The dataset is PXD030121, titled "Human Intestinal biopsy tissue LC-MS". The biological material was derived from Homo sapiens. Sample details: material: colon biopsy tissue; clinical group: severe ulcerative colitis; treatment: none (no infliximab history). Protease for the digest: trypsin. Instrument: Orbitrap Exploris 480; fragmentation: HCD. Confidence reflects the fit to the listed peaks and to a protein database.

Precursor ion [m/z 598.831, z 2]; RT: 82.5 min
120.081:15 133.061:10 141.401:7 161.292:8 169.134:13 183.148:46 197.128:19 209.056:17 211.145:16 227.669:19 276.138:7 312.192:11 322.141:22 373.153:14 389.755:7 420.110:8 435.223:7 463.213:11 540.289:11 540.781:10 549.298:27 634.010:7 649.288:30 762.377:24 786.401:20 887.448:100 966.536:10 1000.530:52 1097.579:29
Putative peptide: VPITYLELLN with a sodium ion in place of a proton (+21.982 Da) (unlocalised) (confidence 90%)
Taxon: Homo sapiens | Measured neutral mass: 1195.647 Da
Ions assigned: y(7) (887.448), y(8) (1000.530), internal PI-CO (183.148), y(9) (1097.579), y(6) (786.401), b(2) (197.128), internal PI (211.145), a(2) (169.134), internal PIT (312.192), y(1) (133.061)